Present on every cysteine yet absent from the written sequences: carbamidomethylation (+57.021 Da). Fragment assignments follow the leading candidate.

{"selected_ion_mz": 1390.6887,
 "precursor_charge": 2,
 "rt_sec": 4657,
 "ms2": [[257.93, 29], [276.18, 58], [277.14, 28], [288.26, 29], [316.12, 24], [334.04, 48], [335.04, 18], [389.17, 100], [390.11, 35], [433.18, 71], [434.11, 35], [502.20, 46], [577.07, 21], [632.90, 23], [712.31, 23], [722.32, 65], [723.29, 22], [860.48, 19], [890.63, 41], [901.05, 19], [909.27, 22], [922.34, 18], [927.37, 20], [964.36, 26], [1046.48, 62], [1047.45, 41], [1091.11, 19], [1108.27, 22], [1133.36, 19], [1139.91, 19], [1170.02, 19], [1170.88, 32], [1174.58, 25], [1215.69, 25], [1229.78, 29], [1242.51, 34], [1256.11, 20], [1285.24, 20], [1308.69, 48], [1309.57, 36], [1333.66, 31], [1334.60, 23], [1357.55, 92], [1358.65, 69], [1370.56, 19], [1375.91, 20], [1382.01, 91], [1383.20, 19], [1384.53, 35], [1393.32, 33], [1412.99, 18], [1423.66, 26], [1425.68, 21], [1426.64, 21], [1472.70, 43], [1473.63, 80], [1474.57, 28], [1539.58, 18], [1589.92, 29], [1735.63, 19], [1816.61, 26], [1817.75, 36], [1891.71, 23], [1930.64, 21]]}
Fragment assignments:
m/z 276.18: y2
m/z 316.12: b3-H2O
m/z 334.04: b3
m/z 389.17: y3
m/z 390.11: y3 13C
m/z 433.18: b4
m/z 502.20: y4
m/z 712.31: y13++
m/z 722.32: y6
m/z 723.29: y6 13C
m/z 890.63: b8
m/z 964.36: y8
m/z 1046.48: b9
m/z 1047.45: b9 13C
m/z 1174.58: y21++
m/z 1242.51: b11
m/z 1308.69: y12
m/z 1309.57: y12 13C
m/z 1333.66: y24++
m/z 1357.55: b12
m/z 1358.65: b12 13C
m/z 1382.01: prec-H2O++
m/z 1423.66: y13
m/z 1472.70: b13
m/z 1816.61: b17
Proposed peptides:
1) DSMVVTWARPVDDGGTEIEGYILEK (90%)
Molecular formula: C122H190N30O42S
Calculated mass: 2779.3375 Da
Error: +9.1 ppm
Matched intensity: 55%
Cleavages seen: 13 of 24
Organism: Homo sapiens
Measured neutral mass: 2779.363 Da
Residues whose order the peaks leave open: S2-M3, V5-A8, P10-V11, G14-E17, I18-E19, G20-Y21, E24-K25

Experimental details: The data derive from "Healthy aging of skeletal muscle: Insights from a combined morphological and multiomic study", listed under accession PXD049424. The sample originates from Homo sapiens. Recorded for this sample: material: skeletal muscle biopsy; clinical group: healthy (no neuromuscular disorder); extract: whole tissue protein lysate, tryptic digest. Digestion was done with trypsin. Spectra were recorded on Orbitrap Fusion Lumos using HCD fragmentation. Low-resolution MS/MS; allow 0.5 m/z on fragment masses.